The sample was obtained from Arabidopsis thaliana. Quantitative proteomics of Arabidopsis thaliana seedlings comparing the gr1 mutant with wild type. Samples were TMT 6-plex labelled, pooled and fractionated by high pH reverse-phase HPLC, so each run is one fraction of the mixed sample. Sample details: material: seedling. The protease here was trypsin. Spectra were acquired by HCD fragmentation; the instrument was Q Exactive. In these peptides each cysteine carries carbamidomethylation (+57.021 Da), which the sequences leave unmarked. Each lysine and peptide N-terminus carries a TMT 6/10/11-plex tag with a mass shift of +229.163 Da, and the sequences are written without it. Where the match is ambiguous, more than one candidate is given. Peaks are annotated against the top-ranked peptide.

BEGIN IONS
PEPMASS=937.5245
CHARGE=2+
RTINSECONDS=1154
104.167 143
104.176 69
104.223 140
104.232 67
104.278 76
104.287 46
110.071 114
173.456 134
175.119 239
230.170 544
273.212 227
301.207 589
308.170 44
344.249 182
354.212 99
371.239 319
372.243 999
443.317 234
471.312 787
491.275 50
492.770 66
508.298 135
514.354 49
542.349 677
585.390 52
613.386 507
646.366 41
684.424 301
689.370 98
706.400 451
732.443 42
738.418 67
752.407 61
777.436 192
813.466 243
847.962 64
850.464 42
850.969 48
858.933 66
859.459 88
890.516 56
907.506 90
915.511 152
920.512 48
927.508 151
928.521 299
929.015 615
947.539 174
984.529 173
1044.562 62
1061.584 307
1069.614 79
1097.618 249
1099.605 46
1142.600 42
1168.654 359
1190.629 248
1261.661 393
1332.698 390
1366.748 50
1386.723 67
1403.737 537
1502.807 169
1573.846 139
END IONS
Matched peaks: y1 175.12, y3 371.24, y4 508.30, y6 706.40, y7 777.44, y8 890.52, y9 947.54, y10 1061.58, y11 1190.63, y12 1261.66, y13 1332.70, y14 1403.74, y15 1502.81, y16 1573.85, b1 301.21, b2 372.24, b3 471.31, b4 542.35, b5 613.39, b6 684.42, b7 813.47, b8 927.51, b9 984.53, b10 1097.62, b11 1168.65, b13 1366.75, b14++ 752.41, b16++ 850.46, y3-NH3 354.21, y4-NH3 491.28, y6-NH3 689.37, y10-NH3 1044.56, a1 273.21, a2 344.25, a3 443.32, a4 514.35, a5 585.39, a10 1069.61, parent-H2O++ 928.52, parent-NH3++ 929.02, imm. H 110.07, cleaved tag 230.17, b16++ 13C 850.97
Peptide candidates:
1) AAVAAAENGLAPTHPVR | 99%
Mods: only the fixed ones
Theoretical neutral mass: 1873.0373 Da
Share of listed intensity explained: 88%
Cleavages seen: 14 of 16
Measured neutral mass: 1873.034 Da
Residues the ladder does not order: P12-T13, P15-V16